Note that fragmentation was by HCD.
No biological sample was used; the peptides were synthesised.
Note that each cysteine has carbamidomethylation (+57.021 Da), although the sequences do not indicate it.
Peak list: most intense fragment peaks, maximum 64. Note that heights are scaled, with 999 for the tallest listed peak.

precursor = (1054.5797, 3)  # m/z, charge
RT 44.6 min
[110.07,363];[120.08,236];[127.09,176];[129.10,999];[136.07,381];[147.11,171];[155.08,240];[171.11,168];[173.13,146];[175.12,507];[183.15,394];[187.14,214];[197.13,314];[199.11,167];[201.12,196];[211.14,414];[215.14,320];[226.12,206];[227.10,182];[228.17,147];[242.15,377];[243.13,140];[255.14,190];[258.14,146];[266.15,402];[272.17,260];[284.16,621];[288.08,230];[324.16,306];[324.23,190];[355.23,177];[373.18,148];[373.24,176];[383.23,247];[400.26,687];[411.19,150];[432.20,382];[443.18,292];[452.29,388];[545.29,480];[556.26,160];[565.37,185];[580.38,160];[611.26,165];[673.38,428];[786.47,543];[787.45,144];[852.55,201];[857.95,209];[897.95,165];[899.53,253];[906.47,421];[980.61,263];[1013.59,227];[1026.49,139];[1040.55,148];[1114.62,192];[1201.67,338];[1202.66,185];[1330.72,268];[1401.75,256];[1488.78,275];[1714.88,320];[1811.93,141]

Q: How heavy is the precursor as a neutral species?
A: Mass (neutral) 3160.717 Da, computed as (m/z − 1.00728) × 3.

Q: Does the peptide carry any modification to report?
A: Negative.

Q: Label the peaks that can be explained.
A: 175.12 (y1); 272.17 (y2); 432.20 (y3); 545.29 (y4); 673.38 (y5); 786.47 (y6); 899.53 (y7); 1013.59 (y8); 1114.62 (y9); 1201.67 (y10); 1330.72 (y11); 1401.75 (y12); 1488.78 (y13); 1714.88 (y15); 857.95 (y15^2); 1811.93 (y16); 906.47 (y16^2); 215.14 (b2); 852.55 (b8); 980.61 (b9); 255.14 (y2-NH3); 897.95 (y16-NH3^2); 1026.49 (y19-NH3^2); 197.13 (b2-H2O); 284.16 (b3-H2O); 383.23 (b4-H2O); 187.14 (a2); 127.09 (int. GP-CO); 155.08 (int. GP); 183.15 (int. PL-CO); 199.11 (int. PE-CO); 211.14 (int. PL); 226.12 (int. AGP); 227.10 (int. PE); 228.17 (int. VK); 242.15 (int. LQ); 243.13 (int. IE); 324.16 (int. PPE); 324.23 (int. PLL); 355.23 (int. LLQ); 411.19 (int. PPES); 452.29 (int. PLLQ); 565.37 (int. PLLQI); 611.26 (int. PPESAE)

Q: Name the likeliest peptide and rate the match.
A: ITSVKPLLQIEAGPPESAESTNILKLCPR
Posterior probability: 0.99
Not ruled out: none close

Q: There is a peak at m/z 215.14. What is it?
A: The signal at m/z 215.14 is annotated b2: the first 2 residues (IT), charge 1+.